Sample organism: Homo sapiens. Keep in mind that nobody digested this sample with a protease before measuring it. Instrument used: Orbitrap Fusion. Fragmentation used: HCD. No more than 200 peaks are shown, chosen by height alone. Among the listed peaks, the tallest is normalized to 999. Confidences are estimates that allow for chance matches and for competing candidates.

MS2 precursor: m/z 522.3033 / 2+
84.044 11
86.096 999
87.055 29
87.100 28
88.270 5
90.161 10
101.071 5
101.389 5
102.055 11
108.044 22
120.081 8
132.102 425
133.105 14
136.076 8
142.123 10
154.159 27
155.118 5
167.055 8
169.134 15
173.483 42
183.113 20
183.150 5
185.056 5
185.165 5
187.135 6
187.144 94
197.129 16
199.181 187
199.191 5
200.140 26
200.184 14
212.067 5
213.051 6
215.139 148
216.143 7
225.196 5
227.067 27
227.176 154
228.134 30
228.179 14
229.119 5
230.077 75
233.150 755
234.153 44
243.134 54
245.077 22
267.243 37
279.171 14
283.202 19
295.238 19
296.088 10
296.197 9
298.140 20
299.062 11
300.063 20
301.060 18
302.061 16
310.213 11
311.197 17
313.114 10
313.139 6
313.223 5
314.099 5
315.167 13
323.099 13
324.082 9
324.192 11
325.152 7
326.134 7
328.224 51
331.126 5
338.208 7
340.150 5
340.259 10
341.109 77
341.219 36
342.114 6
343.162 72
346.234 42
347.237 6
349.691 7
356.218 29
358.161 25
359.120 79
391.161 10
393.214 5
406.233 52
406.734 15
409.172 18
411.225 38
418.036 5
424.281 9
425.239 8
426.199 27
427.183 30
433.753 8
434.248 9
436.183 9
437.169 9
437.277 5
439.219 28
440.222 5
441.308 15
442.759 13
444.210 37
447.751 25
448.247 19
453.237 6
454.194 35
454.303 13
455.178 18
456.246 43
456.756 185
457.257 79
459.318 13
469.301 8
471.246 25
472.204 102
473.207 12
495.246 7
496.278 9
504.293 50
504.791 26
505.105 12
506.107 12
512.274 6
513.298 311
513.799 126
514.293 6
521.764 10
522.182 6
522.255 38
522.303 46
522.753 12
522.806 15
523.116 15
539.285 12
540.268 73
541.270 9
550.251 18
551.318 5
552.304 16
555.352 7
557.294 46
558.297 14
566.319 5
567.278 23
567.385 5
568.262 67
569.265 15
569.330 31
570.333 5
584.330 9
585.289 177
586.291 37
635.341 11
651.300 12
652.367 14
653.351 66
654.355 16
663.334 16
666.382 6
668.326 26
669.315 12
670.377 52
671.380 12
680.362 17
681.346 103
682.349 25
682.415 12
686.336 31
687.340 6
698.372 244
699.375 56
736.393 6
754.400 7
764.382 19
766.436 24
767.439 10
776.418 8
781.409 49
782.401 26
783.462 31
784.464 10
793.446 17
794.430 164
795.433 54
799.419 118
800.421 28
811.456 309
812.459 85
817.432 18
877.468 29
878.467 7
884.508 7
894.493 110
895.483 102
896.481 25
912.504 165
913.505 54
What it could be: {"ILNDEIITI": "99%"}
Modifications: none; Calculated mass: 1042.5910 Da; Error: +1.0 ppm; Bonds covered: 7 of 8; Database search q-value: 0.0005; Source protein: Cytoplasmic FMR1-interacting protein 1 (CYFIP1, Q7L576); Residues: 1213-1221; Observed mass: 1042.592 Da; Order not fixed by the main ion series: none
Fragment assignments:
imm E-H2O	84.04
imm L/I	86.10
imm N	87.06
imm L/I isotope	87.10
imm E	102.06
y1+	132.10
y1+ isotope	133.11
a2+	199.18
int. LN-CO	200.14
a2+ isotope	200.18
y2-H2O+	215.14
y2-H2O+ isotope	216.14
int. DE-H2O	227.07
b2+	227.18
int. LN	228.13
b2+ isotope	228.18
int. ND	230.08
y2+	233.15
y2+ isotope	234.15
int. EI	243.13
int. DE	245.08
a3+	313.22
b3-NH3+	324.19
y3-H2O+	328.22
int. EII-H2O	338.21
int. DEI-H2O	340.15
int. NDE-H2O	341.11
b3+	341.22
int. NDE-H2O isotope	342.11
int. LND	343.16
y3+	346.23
y3+ isotope	347.24
int. EII	356.22
int. DEI	358.16
int. NDE	359.12
b4-NH3+	439.22
b4-NH3+ isotope	440.22
y4-H2O+	441.31
b4+	456.25
y4+	459.32
int. DEII	471.25
int. LNDE	472.20
int. LNDE isotope	473.21
precursor-H2O++	513.30
precursor-H2O++ isotope	513.80
precursor++	522.30
precursor++ isotope	522.81
a5+	557.29
a5+ isotope	558.30
b5-H2O+	567.28
b5-NH3+	568.26
b5-NH3+ isotope	569.27
b5+	585.29
b5+ isotope	586.29
a6+	670.38
a6+ isotope	671.38
b6-H2O+	680.36
b6-NH3+	681.35
b6-NH3+ isotope	682.35
b6+	698.37
b6+ isotope	699.38
a7+	783.46
a7+ isotope	784.46
b7-H2O+	793.45
b7-NH3+	794.43
b7-NH3+ isotope	795.43
y7-H2O+	799.42
y7-H2O+ isotope	800.42
b7+	811.46
b7+ isotope	812.46
y7+	817.43
a8+	884.51
b8-H2O+	894.49
b8-NH3+	895.48
b8-NH3+ isotope	896.48
b8+	912.50
b8+ isotope	913.51